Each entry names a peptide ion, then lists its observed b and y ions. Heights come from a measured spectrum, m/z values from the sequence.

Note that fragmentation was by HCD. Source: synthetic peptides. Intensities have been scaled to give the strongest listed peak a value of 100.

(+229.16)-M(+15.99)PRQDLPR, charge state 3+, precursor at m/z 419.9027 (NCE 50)
Masse 136.589 Int. 1 [y2++]
Masse 175.119 Int. 100 [y1]
Masse 193.132 Int. 2 [y3++]
Masse 272.172 Int. 57 [y2]
Masse 377.206 Int. 6 [b1]
Masse 385.256 Int. 63 [y3]
Masse 392.725 Int. 1 [y6++]
Masse 437.226 Int. 1 [b5++]
Masse 441.251 Int. 5 [y7++]
Masse 500.283 Int. 13 [y4]
Masse 628.341 Int. 17 [y5]
Masse 630.359 Int. 1 [b3]

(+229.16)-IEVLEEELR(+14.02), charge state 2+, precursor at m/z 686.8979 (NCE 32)
Masse 189.135 Int. 45 [y1]
Masse 302.219 Int. 100 [y2]
Masse 343.254 Int. 32 [b1]
Masse 431.261 Int. 16 [y3]
Masse 472.297 Int. 29 [b2]
Masse 560.304 Int. 20 [y4]
Masse 571.365 Int. 21 [b3]
Masse 684.449 Int. 24 [b4]
Masse 689.346 Int. 9 [y5]
Masse 802.430 Int. 14 [y6]
Masse 813.492 Int. 25 [b5]
Masse 901.499 Int. 17 [y7]
Masse 942.535 Int. 26 [b6]
Masse 1030.542 Int. 29 [y8]
Masse 1071.577 Int. 64 [b7]
Masse 1184.661 Int. 15 [b8]

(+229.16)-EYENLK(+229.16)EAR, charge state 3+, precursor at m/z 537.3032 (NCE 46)
Masse 175.119 Int. 93 [y1]
Masse 246.156 Int. 100 [y2]
Masse 359.213 Int. 61 [b1]
Masse 375.199 Int. 10 [y3]
Masse 423.274 Int. 3 [y5++]
Masse 480.295 Int. 9 [y6++]
Masse 522.276 Int. 46 [b2]
Masse 618.355 Int. 13 [b6++]
Masse 626.348 Int. 12 [y8++]
Masse 651.319 Int. 49 [b3]
Masse 682.877 Int. 9 [b7++]
Masse 732.457 Int. 3 [y4]
Masse 765.362 Int. 59 [b4]
Masse 878.446 Int. 20 [b5]
Masse 959.584 Int. 3 [y6]
Masse 1088.626 Int. 4 [y7]
Masse 1251.689 Int. 5 [y8]

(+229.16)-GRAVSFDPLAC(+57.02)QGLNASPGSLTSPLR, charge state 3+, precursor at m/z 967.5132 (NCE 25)
Masse 175.119 Int. 2 [y1]
Masse 385.256 Int. 4 [y3]
Masse 464.267 Int. 4 [y9++]
Masse 472.288 Int. 4 [y4]
Masse 481.766 Int. 100 [b7++]
Masse 507.783 Int. 3 [y10++]
Masse 573.336 Int. 5 [y5]
Masse 586.835 Int. 6 [b9++]
Masse 622.353 Int. 7 [b10++]
Masse 686.420 Int. 3 [y6]
Masse 702.369 Int. 8 [b11++]
Masse 749.405 Int. 2 [y15++]
Masse 766.398 Int. 11 [b12++]
Masse 794.909 Int. 10 [b13++]
Masse 851.451 Int. 18 [b14++]
Masse 908.472 Int. 18 [b15++]
Masse 927.526 Int. 41 [y9]
Masse 943.991 Int. 20 [b16++]
Masse 962.526 Int. 69 [b7]
Masse 970.007 Int. 6 [y19++]
Masse 987.507 Int. 33 [b17++]
Masse 1014.558 Int. 23 [y10]
Masse 1085.595 Int. 13 [y11]
Masse 1108.060 Int. 3 [b20++]
Masse 1172.662 Int. 3 [b9]
Masse 1199.638 Int. 17 [y12]
Masse 1215.126 Int. 3 [b22++]
Masse 1243.700 Int. 5 [b10]
Masse 1258.642 Int. 3 [b23++]
Masse 1369.743 Int. 9 [y14]
Masse 1939.007 Int. 4 [y19]

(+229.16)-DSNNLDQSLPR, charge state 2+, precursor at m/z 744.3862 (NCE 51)
Masse 175.119 Int. 74 [y1]
Masse 272.172 Int. 60 [y2]
Masse 345.197 Int. 73 [b1]
Masse 385.256 Int. 10 [y3]
Masse 432.229 Int. 36 [b2]
Masse 472.288 Int. 8 [y4]
Masse 546.272 Int. 74 [b3]
Masse 600.346 Int. 33 [y5]
Masse 660.315 Int. 100 [b4]
Masse 715.373 Int. 3 [y6]
Masse 773.399 Int. 14 [b5]
Masse 828.457 Int. 3 [y7]
Masse 888.426 Int. 44 [b6]
Masse 942.500 Int. 1 [y8]
Masse 1016.485 Int. 4 [b7]
Masse 1143.575 Int. 1 [y10]

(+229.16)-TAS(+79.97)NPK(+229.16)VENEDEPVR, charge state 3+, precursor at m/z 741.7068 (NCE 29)
Masse 175.119 Int. 31 [y1]
Masse 331.218 Int. 9 [b1]
Masse 371.240 Int. 48 [y3]
Masse 402.255 Int. 8 [b2]
Masse 500.283 Int. 100 [y4]
Masse 615.310 Int. 12 [y5]
Masse 618.841 Int. 9 [b7++]
Masse 722.386 Int. 6 [y10++]
Masse 740.384 Int. 5 [b9++]
Masse 770.912 Int. 54 [y11++]
Masse 804.905 Int. 10 [b10++]
Masse 827.934 Int. 45 [y12++]
Masse 858.395 Int. 8 [y7]
Masse 862.419 Int. 51 [b11++]
Masse 911.433 Int. 3 [y13++]
Masse 926.940 Int. 15 [b12++]
Masse 987.438 Int. 4 [y8]
Masse 1025.001 Int. 8 [b14++]
Masse 1086.506 Int. 5 [y9]

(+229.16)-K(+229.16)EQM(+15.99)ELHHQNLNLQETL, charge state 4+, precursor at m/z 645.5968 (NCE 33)
Masse 132.102 Int. 16 [y1]
Masse 233.150 Int. 28 [y2]
Masse 294.218 Int. 1 [b1++]
Masse 358.739 Int. 3 [b2++]
Masse 362.192 Int. 2 [y3]
Masse 422.768 Int. 2 [b3++]
Masse 496.286 Int. 2 [b4++]
Masse 503.275 Int. 3 [b8+++]
Masse 545.961 Int. 12 [b9+++]
Masse 560.807 Int. 6 [b5++]
Masse 579.286 Int. 2 [y14+++]
Masse 583.975 Int. 31 [b10+++]
Masse 617.349 Int. 6 [b6++]
Masse 621.670 Int. 25 [b11+++]
Masse 659.684 Int. 100 [b12+++]
Masse 685.879 Int. 13 [b7++]
Masse 697.379 Int. 38 [b13+++]
Masse 740.065 Int. 16 [b14+++]
Masse 754.408 Int. 6 [b8++]
Masse 783.079 Int. 6 [b15+++]
Masse 818.438 Int. 3 [b9++]
Masse 875.459 Int. 1 [b10++]
Masse 932.001 Int. 2 [b11++]
Masse 989.022 Int. 4 [b12++]
Masse 1045.564 Int. 3 [b13++]

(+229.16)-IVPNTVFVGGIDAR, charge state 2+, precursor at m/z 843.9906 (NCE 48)
Masse 175.119 Int. 33 [y1]
Masse 246.156 Int. 100 [y2]
Masse 343.254 Int. 87 [b1]
Masse 361.183 Int. 5 [y3]
Masse 442.323 Int. 30 [b2]
Masse 474.267 Int. 1 [y4]
Masse 531.289 Int. 5 [y5]
Masse 588.310 Int. 3 [y6]
Masse 653.418 Int. 5 [b4]
Masse 687.378 Int. 3 [y7]
Masse 754.466 Int. 4 [b5]
Masse 834.447 Int. 3 [y8]
Masse 853.534 Int. 2 [b6]
Masse 933.515 Int. 1 [y9]
Masse 1245.659 Int. 4 [y12]

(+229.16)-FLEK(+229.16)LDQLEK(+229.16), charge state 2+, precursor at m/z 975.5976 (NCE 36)
Masse 376.276 Int. 80 [y1]
Masse 377.239 Int. 39 [b1]
Masse 490.323 Int. 10 [b2]
Masse 505.318 Int. 14 [y2]
Masse 602.871 Int. 47 [b6++]
Masse 619.365 Int. 25 [b3]
Masse 666.419 Int. 29 [y7++]
Masse 666.900 Int. 9 [b7++]
Masse 723.442 Int. 13 [b8++]
Masse 746.461 Int. 90 [y4]
Masse 787.482 Int. 33 [y9++]
Masse 787.963 Int. 12 [b9++]
Masse 861.488 Int. 34 [y5]
Masse 974.572 Int. 31 [y6]
Masse 976.623 Int. 41 [b4]
Masse 1089.707 Int. 11 [b5]
Masse 1204.734 Int. 100 [b6]
Masse 1331.830 Int. 11 [y7]
Masse 1332.793 Int. 27 [b7]
Masse 1445.877 Int. 10 [b8]
Masse 1460.872 Int. 10 [y8]
Masse 1573.957 Int. 13 [y9]
Masse 1574.919 Int. 15 [b9]